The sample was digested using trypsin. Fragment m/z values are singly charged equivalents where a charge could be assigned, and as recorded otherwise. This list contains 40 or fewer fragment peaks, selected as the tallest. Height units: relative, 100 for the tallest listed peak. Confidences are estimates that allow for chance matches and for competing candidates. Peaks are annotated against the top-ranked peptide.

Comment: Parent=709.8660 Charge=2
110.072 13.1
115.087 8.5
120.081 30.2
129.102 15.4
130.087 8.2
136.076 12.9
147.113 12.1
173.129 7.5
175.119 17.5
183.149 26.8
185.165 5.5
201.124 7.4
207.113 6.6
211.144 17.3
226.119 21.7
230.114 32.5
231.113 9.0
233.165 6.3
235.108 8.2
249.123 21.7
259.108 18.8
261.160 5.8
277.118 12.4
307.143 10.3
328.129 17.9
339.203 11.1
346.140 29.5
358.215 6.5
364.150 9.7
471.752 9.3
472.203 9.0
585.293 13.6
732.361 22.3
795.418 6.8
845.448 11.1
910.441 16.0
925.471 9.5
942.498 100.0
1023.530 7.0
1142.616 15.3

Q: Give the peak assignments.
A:
mz,ion
175.119,y1
585.293,y4
732.361,y5
845.448,y6
942.498,y7
471.752,y7^2
1142.616,y9
277.118,b2
364.150,b3
925.471,y7-NH3
259.108,b2-H2O
346.140,b3-H2O
249.123,a2
173.129,int(SL-CO)
183.149,int(LP-CO)
201.124,int(SL)
207.113,int(FS-CO)
211.144,int(LP)
233.165,int(LF-CO)
235.108,int(FS)
261.160,int(LF)
358.215,int(PLF)
110.072,imm. H
120.081,imm. F

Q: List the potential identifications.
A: EFSLPLFLHC(+57.02)R [firm, 99%]

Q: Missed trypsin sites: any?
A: None present.

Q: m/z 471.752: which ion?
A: The identity of the m/z 471.752 peak is y7^2: the last 7 residues (PLFLHCR), charge 2+.